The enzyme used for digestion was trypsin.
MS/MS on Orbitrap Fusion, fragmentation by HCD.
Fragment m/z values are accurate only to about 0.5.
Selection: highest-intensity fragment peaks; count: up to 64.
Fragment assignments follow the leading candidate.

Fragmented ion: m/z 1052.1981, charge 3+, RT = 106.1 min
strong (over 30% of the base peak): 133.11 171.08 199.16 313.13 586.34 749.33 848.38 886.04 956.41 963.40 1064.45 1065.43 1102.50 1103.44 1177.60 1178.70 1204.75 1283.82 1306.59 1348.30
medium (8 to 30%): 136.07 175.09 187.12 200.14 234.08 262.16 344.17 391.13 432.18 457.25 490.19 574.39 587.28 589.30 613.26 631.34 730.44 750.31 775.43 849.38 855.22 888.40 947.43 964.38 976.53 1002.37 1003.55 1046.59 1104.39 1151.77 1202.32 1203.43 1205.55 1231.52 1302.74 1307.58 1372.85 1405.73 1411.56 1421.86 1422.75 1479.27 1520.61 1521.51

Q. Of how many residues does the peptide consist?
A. Residue count: 28.

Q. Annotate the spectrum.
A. y1 at 175.09 | y5 at 586.34 | y6 at 749.33 | y7 at 848.38 | y8 at 963.40 | y9 at 1064.45 | y10 at 1177.60 | y11 at 1306.59 | y12 at 1405.73 | y13 at 1520.61 | y17++ at 976.53 | y21++ at 1204.75 | y23++ at 1283.82 | y24++ at 1348.30 | y25++ at 1421.86 | b2 at 199.16 | b3 at 313.13 | a2 at 171.08 | a4 at 432.18 | b5 or y10++ at 589.30 | b11 or b22++ at 1203.43 | immonium Y at 136.07 | y5 M+1 at 587.28 | y6 M+1 at 750.31 | y7 M+1 at 849.38 | y8 M+1 at 964.38 | y9 M+1 at 1065.43 | y10 M+1 at 1178.70 | y11 M+1 at 1307.58 | y13 M+1 at 1521.51

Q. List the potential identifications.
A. VVNFEGTPDMIGKFVDVEITDVYPNSLR
Chance of being right: 0.99

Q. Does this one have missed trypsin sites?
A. No cut occurred after K13, so the count is 1.